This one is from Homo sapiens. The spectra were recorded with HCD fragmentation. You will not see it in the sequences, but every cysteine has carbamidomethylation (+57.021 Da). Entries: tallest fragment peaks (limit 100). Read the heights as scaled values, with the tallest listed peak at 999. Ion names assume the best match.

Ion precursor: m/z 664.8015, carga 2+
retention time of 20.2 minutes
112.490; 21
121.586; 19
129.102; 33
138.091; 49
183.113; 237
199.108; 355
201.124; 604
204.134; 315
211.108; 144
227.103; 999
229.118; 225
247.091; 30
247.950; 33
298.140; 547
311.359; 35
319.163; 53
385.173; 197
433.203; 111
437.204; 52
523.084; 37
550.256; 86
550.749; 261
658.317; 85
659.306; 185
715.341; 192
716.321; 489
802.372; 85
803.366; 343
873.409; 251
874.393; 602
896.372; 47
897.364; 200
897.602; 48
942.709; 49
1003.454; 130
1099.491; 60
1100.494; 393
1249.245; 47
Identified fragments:
| m/z | ion |
|---|---|
| 204.134 | y2 |
| 319.163 | y3 |
| 433.203 | y4 |
| 659.306 | y6 |
| 716.321 | y7 |
| 803.366 | y8 |
| 874.393 | y9 |
| 1100.494 | y11 |
| 550.749 | y11++ |
| 229.118 | b2 |
| 129.102 | y1-H2O |
| 211.108 | b2-H2O |
| 437.204 | b4-H2O |
| 201.124 | a2 |
| 199.108 | int PE-CO |
| 227.103 | int PE |
| 298.140 | int PEA |
| 385.173 | int PEAS |
Candidate: EVPEASGPQ(deam)NDGK (confidence 85%) / EVPEASGPQN(deam)DGK (confidence 10%)
PTMs: deamidation on Q9
Formula: C54H85N15O24
Theoretical neutral mass: 1327.5892 Da
Matched intensity: 77%
Measured neutral mass: 1327.588 Da